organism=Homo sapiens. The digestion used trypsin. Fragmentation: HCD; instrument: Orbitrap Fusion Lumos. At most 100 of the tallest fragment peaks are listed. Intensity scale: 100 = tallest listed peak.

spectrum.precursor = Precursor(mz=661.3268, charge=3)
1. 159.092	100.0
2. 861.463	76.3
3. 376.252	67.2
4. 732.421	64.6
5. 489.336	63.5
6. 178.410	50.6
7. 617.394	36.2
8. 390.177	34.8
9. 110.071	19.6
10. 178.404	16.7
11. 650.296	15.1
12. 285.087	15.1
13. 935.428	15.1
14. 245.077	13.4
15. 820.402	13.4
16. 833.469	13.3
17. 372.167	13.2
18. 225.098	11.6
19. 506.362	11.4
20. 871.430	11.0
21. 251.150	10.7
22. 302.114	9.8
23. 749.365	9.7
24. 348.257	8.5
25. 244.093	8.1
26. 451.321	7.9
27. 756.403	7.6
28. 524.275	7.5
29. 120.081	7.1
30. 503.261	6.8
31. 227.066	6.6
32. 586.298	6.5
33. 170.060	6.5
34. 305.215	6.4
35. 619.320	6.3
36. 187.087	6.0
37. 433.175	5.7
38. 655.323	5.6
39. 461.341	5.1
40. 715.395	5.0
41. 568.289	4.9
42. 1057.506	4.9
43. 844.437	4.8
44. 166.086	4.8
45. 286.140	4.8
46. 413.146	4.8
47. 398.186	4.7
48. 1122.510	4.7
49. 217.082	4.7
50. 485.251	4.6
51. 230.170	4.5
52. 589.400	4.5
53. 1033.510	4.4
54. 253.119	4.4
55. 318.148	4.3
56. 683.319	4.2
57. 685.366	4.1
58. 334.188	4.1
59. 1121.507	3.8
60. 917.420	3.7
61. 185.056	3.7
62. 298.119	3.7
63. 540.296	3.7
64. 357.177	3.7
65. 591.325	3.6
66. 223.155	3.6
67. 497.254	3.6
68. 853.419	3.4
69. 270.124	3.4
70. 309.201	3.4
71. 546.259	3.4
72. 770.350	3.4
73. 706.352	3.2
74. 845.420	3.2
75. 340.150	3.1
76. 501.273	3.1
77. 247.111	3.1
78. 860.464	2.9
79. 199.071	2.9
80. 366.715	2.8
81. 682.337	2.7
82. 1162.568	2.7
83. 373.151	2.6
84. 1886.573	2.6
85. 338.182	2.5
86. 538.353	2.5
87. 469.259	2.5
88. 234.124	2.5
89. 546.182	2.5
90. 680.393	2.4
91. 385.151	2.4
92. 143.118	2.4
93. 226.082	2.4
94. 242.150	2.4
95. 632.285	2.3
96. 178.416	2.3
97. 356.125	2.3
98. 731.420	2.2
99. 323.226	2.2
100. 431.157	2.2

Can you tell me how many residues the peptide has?
Residue count: 14.

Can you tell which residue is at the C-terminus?
Phenylalanine (F)

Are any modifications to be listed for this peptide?
Yes, namely a TMTpro tag on the N-terminus and oxidation on M10.

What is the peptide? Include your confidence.
[TMTpro]-ALQDEWDAVM[Oxidation]LHSF
Est. probability: 99%

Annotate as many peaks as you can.
166.09 y1; 253.12 y2; 390.18 y3; 503.26 y4; 650.30 y5; 749.37 y6; 820.40 y7; 935.43 y8; 1121.51 y9; 376.25 b1; 489.34 b2; 617.39 b3; 732.42 b4; 861.46 b5; 1162.57 b7; 372.17 y3-H2O; 485.25 y4-H2O; 586.30 y5-CH4SO; 632.29 y5-H2O; 685.37 y6-CH4SO; 756.40 y7-CH4SO; 871.43 y8-CH4SO; 917.42 y8-H2O; 1057.51 y9-CH4SO; 715.40 b4-NH3; 844.44 b5-NH3; 348.26 a1; 461.34 a2; 589.40 a3; 833.47 a5; 655.32 parent-H2O^3; 217.08 int(DE-CO); 223.16 int(LH-CO); 225.10 int(HS); 227.07 int(DE-H2O); 242.15 int(LQ); 244.09 int(QD); 245.08 int(DE); 247.11 int(VM[Oxidation]); 251.15 int(LH); 286.14 int(DAV); 302.11 int(WD); 318.15 int(AVM[Oxidation]); 338.18 int(LHS); 357.18 int(LQD); 373.15 int(WDA); 398.19 int(M[Oxidation]LH); 413.15 int(DEW-H2O); 431.16 int(DEW); 433.18 int(DAVM[Oxidation]); 497.25 int(VM[Oxidation]LH); 546.18 int(DEWD); 110.07 immonium H; 120.08 immonium F; 159.09 immonium W; 305.22 whole tag; 1122.51 y9 isotope

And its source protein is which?
Pre-mRNA-processing factor 19 (PRPF19, Q9UMS4), residues 77 to 90.

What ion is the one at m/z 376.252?
The ion b1 gives the peak at m/z 376.252; it corresponds to the first residue (A), charge 1+.

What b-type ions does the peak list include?
b1, b2, b3, b4, b5 and b7.